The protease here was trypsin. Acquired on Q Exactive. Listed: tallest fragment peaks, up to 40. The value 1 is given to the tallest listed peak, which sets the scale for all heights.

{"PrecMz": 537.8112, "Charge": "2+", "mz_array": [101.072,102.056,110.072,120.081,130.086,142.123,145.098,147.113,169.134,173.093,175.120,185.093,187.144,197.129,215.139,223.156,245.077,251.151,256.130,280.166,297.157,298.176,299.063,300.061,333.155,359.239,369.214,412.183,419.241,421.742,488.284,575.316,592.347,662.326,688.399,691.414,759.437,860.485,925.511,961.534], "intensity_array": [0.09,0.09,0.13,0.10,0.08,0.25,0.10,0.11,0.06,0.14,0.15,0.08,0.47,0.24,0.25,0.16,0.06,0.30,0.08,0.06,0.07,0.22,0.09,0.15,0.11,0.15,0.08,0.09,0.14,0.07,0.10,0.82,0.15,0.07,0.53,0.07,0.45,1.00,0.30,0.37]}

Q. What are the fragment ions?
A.
860.485	y8
575.316	y5
688.399	y6
187.144	a2
759.437	y7
961.534	y9
215.139	b2
197.129	b2-H2O
298.176	b3-H2O
175.120	y1
359.239	y3
173.093	internal-TA
145.098	internal-TA-CO
488.284	y4
102.056	imm(E)
369.214	b4-H2O
421.742	y8-H2O++

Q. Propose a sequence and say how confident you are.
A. ITTAISELAR (confidence 99%)